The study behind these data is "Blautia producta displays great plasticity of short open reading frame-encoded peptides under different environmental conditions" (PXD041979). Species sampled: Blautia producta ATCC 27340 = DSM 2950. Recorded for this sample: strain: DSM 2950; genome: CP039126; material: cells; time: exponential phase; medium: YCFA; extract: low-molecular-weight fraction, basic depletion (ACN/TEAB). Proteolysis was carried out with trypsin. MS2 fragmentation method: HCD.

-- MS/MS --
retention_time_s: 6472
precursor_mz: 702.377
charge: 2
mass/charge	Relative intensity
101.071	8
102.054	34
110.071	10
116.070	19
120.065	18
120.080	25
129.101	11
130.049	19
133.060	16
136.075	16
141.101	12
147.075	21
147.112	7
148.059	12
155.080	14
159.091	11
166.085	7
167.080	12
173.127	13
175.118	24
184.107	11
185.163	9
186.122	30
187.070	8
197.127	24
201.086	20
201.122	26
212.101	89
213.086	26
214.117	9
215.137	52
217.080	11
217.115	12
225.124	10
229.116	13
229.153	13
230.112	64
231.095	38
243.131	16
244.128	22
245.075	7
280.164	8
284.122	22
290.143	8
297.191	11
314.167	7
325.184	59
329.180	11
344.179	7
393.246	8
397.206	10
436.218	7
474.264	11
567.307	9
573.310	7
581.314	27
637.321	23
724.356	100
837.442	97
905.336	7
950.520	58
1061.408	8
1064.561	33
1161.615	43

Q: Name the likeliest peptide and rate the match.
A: ELPNILSYAIDR [99%]

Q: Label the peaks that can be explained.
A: a1+ (102.054), imm. Y (136.075), internal LS-CO (173.127), y1+ (175.118), internal PN-CO (184.107), internal LS (201.122), internal PN (212.101), a2+ (215.137), b2-H2O+ (225.124), internal ID (229.116), b2+ (243.131), y2+ (290.143), internal LPN (325.184), b4-H2O+ (436.218), y4+ (474.264), b5+ (567.307), y10++ (581.314), y5+ (637.321), y6+ (724.356), y7+ (837.442), y8+ (950.520), y9+ (1064.561), y10+ (1161.615)

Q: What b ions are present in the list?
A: b2 and b5.

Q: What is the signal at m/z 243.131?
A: m/z 243.131: b2+, the first 2 residues (EL), charge 1+.

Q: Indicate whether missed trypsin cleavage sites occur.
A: It has none.

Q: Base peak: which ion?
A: What appears at m/z 724.356 is y6+, namely the last 6 residues (SYAIDR), charge 1+.